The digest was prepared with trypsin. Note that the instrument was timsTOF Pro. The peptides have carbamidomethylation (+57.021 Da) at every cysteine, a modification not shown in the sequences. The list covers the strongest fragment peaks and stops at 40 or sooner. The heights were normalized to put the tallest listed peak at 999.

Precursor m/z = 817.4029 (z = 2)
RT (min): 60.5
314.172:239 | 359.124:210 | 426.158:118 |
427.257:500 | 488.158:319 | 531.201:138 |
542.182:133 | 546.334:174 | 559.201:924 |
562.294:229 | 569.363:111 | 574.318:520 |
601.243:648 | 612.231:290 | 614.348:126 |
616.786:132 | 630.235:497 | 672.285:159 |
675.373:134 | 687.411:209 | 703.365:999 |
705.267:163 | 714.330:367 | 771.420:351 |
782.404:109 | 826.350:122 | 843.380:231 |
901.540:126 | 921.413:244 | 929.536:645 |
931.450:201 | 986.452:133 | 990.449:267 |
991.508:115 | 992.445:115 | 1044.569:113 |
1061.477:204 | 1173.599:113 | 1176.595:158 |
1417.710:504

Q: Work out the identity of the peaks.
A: 314.172 b3+, 427.257 b4+, 574.318 b5+, 675.373 a6+, 703.365 b6+, 705.267 y7+, 901.540 a8+, 929.536 b8+, 931.450 y9+, 1044.569 b9+, 1173.599 b10+

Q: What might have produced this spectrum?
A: ALELFELIDENEAAG (confidence 0.99)

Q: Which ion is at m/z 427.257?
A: The peak at m/z 427.257 is assigned to b4+, which represents the first 4 residues (ALEL), charge 1+.

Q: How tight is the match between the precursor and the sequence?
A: Calculated m/z 817.4014 implies an error of +1.8 ppm.